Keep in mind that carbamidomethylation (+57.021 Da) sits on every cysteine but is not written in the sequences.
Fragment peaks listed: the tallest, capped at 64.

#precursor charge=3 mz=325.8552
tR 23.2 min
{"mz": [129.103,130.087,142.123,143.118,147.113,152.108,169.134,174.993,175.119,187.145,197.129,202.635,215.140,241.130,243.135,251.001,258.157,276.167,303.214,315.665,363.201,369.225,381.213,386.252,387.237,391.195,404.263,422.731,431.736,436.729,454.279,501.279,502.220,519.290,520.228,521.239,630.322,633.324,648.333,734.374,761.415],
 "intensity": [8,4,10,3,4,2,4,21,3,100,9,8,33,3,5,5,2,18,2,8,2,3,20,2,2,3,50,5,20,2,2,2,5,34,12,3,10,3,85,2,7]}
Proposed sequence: ITLEDTRK [firm, 99%]
Molecular formula: C41H74N12O15 | Source protein: Coiled-coil domain-containing protein 83 (CCDC83, Q8IWF9) | Residues: 175-182 | Organism: Homo sapiens
Explained peaks:
y1-H2O 129.103
y1-NH3 130.087
y1 147.113
a2 187.145
b2-H2O 197.129
y3^2+ 202.635
b2 215.140
int. LE 243.135
int. TR 258.157
y2 303.214
y5-H2O^2+ 315.665
y6^2+ 381.213
y3-H2O 386.252
y3-NH3 387.237
y3 404.263
y7-H2O^2+ 422.731
y7^2+ 431.736
y4-H2O 501.279
y4 519.290
y5-H2O 630.322
y5 648.333
y6 761.415

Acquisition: organism=Homo sapiens. Protein digestion was performed with trypsin. Fragmentation = HCD.